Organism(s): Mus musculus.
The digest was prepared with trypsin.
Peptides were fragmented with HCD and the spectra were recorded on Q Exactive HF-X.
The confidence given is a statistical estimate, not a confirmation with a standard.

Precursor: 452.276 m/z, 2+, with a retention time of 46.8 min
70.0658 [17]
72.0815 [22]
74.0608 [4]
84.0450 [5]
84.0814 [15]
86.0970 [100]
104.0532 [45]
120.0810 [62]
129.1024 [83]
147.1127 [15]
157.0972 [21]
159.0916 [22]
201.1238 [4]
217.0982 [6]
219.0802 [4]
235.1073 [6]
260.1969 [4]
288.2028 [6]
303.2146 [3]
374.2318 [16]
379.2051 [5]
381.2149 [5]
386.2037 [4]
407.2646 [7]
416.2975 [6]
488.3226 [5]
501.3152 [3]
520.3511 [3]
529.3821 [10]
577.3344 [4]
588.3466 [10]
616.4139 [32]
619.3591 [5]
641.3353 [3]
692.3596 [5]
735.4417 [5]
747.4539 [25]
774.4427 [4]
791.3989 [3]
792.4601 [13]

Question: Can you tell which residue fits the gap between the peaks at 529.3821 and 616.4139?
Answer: Observed difference: 87.0318. Matching residue: serine (S). Residue mass: 87.0320.

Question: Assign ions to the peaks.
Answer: 72.0815 Imm-V; 84.0814 Imm-K-NH3; 86.0970 Imm-L/I; 104.0532 Imm-M; 129.1024 a2; 147.1127 y1; 157.0972 b2; 201.1238 SL internal; 219.0802 MS internal; 303.2146 y2; 374.2318 y6²⁺; 416.2975 y3; 529.3821 y4; 616.4139 y5; 747.4539 y6

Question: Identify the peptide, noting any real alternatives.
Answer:
1. GVMSLIRK (99%)

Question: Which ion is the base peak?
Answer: The peak at m/z 86.0970 is assigned to Imm-L/I, which represents the immonium ion of leucine or isoleucine.

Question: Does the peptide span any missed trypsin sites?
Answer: 1, after R7.